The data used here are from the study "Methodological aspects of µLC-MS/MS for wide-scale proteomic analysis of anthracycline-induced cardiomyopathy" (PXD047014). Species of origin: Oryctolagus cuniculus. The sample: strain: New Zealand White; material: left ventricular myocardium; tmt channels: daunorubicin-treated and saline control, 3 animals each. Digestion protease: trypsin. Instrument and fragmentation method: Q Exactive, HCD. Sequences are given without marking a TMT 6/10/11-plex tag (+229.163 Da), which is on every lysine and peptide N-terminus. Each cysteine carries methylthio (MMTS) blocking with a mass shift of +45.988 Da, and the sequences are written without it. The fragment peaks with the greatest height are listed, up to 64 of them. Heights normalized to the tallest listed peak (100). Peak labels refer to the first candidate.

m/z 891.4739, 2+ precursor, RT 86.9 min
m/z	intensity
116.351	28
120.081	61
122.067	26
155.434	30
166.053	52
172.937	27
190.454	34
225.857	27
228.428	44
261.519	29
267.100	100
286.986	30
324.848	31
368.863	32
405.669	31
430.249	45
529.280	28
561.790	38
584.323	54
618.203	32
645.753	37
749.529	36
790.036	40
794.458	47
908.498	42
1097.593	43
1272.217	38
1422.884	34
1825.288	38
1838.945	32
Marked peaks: y1 = 166.053, y2 = 267.100, b2 = 430.249, b4 = 584.323, b6 = 794.458, b7 = 908.498, imm. F = 120.081
Top hit: EAPGPINFTVFLTM(+15.99) (90%)
Mods: oxidation on M14 | Formula: C80[13C]4H129N16[15N]O23S | Calculated monoisotopic mass: 1780.9272 Da | Bond coverage: 6 of 13 | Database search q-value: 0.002 | From protein: Myosin regulatory light chain 2, ventricular/cardiac muscle isoform (MYL2, Q7M2V4) | Location: 72-85 | Species: Oryctolagus cuniculus | Observed mass: 1780.933 Da | Stretches of unproven order: E1-A2, P3-G4, P5-I6, F8-L12